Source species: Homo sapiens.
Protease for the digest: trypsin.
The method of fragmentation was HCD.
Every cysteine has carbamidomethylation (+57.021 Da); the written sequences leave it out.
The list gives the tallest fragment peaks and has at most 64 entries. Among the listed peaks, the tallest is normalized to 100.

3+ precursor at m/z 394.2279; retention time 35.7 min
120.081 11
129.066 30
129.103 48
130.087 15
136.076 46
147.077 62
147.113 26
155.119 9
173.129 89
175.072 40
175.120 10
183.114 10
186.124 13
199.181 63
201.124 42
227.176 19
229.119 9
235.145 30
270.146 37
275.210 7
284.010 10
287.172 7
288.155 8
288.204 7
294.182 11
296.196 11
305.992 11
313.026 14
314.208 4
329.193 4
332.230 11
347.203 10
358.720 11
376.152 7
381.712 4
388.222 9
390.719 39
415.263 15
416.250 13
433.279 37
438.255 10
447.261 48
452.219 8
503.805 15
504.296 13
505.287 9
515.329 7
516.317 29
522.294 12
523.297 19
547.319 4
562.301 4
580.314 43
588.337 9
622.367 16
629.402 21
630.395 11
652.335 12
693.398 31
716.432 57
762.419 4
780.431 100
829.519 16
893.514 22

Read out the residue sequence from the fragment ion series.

For the precursor at m/z 394.2279 in charge state 3+, the neutral mass is 1179.662 Da.

The y-ion series, read from the C-terminus, with a start of 19.018 (water plus a proton):
y1 147.113: +128.095 = K
y2 275.210: +128.097 = K
y3 332.230: +57.020 = G
y4 433.279: +101.049 = T
y5 580.314: +147.035 = M(+15.99)
y6 693.398: +113.084 = L/I
y7 780.431: +87.033 = S
y8 893.514: +113.083 = L/I
Delta mass, final y ion to intact peptide (MH+): 287.16 = a gap consistent with M + R

The b-ion series, read from the N-terminus, with a start of 1.007 (one proton):
b2 175.072: +174.065 = tentatively S + S
b3 288.155: +113.083 = L/I

Result: {174.065}LLSLM[Oxidation]TGKK, incomplete where a mass is shown. L is written for L/I.

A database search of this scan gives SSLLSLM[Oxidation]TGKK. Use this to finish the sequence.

- SS: calculated 174.064, observed 174.065
Its calculated mass is 1179.653 Da, and the precursor gives 1179.662.

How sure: 99%
Peaks accounted for:
- 129.103: y1-H2O
- 130.087: y1-NH3
- 147.077: a2
- 147.113: y1
- 173.129: int. SL-CO
- 175.072: b2
- 183.114: int. SL-H2O
- 186.124: int. GK
- 199.181: int. LL-CO
- 201.124: int. SL
- 227.176: int. LL
- 270.146: b3-H2O
- 275.210: y2
- 287.172: int. TGK
- 288.155: b3
- 296.196: int. SLL-H2O
- 314.208: int. SLL
- 332.230: y3
- 347.203: y6++
- 358.720: y7-CH4SO++
- 381.712: y7-H2O++
- 388.222: parent-H2O+++
- 390.719: y7++
- 415.263: y4-H2O
- 416.250: y4-NH3
- 433.279: y4
- 438.255: y8-H2O++
- 447.261: y8++
- 503.805: y9++
- 516.317: y5-CH4SO
- 547.319: y10++
- 562.301: y5-H2O
- 580.314: y5
- 629.402: y6-CH4SO
- 693.398: y6
- 716.432: y7-CH4SO
- 762.419: y7-H2O
- 780.431: y7
- 829.519: y8-CH4SO
- 893.514: y8